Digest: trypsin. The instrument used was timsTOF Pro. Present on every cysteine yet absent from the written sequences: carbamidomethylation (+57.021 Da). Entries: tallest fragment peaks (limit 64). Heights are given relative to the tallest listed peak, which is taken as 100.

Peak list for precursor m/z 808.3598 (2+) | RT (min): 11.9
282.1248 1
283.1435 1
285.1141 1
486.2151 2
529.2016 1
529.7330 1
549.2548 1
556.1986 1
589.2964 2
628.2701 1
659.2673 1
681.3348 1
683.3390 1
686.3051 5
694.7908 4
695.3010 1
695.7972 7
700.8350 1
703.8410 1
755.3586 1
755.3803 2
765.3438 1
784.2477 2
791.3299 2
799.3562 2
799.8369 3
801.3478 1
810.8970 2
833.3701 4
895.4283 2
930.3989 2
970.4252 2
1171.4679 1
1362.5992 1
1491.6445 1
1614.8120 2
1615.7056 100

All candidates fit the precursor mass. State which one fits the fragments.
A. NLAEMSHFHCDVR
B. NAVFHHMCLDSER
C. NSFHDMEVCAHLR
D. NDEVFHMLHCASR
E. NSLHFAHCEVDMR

Choice A, NLAEMSHFHCDVR. Matched b and y ions per candidate: 7 for A, 0 for B, 1 for C, 0 for D and 0 for E.

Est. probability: 99%
Annotation: 549.2548 = y4, 686.3051 = y5, 833.3701 = y6, 970.4252 = y7, 659.2673 = y10++, 694.7908 = y11++, 930.3989 = b8, 1171.4679 = y9-NH3, 628.2701 = b6-H2O, 765.3438 = b7-H2O, 799.3562 = precursor-H2O++, 799.8369 = precursor-NH3++, 1615.7056 = precursor